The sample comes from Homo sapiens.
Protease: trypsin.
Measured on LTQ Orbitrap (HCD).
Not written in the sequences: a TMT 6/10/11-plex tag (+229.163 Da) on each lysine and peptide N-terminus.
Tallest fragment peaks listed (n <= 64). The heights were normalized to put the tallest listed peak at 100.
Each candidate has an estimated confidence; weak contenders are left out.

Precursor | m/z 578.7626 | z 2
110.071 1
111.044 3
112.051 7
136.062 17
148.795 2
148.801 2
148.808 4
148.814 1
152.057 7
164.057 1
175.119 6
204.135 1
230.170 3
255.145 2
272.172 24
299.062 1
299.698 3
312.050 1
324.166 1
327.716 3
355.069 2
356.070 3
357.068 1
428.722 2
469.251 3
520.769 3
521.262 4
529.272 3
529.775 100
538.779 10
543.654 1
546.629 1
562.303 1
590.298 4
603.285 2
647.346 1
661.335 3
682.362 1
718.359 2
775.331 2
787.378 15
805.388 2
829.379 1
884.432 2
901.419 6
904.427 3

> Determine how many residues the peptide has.
The peptide is 9 residues long.

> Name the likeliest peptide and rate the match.
- SGSEAGS(+79.97)PR, confident, 99%

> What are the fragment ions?
175.119 [y1], 230.170 [whole tag], 255.145 [y2-17], 272.172 [y2], 469.251 [y5-98], 529.775 [precursor-98(2+)], 562.303 [a4], 590.298 [b4], 661.335 [b5], 718.359 [b6], 787.378 [b7-98], 884.432 [b8-98]